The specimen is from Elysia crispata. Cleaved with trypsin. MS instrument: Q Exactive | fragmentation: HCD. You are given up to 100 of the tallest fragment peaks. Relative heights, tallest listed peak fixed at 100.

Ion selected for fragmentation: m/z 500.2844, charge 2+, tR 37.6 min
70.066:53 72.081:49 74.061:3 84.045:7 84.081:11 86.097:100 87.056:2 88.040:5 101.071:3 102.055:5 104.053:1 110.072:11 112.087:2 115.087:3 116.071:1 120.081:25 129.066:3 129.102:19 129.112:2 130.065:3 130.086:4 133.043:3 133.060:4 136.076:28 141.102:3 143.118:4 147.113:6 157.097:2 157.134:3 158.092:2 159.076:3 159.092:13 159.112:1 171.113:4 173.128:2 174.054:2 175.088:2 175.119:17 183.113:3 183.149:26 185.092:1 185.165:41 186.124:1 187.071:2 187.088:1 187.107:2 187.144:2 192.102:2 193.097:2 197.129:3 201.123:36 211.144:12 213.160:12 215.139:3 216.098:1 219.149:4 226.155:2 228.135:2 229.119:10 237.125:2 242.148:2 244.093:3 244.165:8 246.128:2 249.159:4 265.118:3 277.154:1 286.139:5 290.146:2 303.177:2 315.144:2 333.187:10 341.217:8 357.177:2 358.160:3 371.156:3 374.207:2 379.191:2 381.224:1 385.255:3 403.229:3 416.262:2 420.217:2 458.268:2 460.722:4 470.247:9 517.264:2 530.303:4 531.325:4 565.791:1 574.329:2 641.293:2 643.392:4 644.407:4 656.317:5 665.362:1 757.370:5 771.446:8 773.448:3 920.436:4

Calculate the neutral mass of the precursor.
It is 998.554 Da, since (m/z − 1.00728) × 2 gives that value.

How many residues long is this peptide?
Its length is 9 residues.

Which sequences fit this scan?
1. DLGALNIQR (99%)

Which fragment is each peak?
immonium Q-17 at 84.045 | immonium L/I at 86.097 | immonium N at 87.056 | a(1) at 88.040 | immonium Q at 101.071 | immonium R-17 at 112.087 | immonium R at 129.112 | y(1)-17 at 158.092 | y(1) at 175.119 | a(2) at 201.123 | b(2) at 229.119 | LGA internal at 242.148 | b(3) at 286.139 | y(2) at 303.177 | LNI internal at 341.217 | b(4) at 357.177 | y(3) at 416.262 | y(4) at 530.303 | y(5) at 643.392 | y(7) at 771.446

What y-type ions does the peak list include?
y1, y2, y3, y4, y5 and y7.

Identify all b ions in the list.
b2, b3 and b4.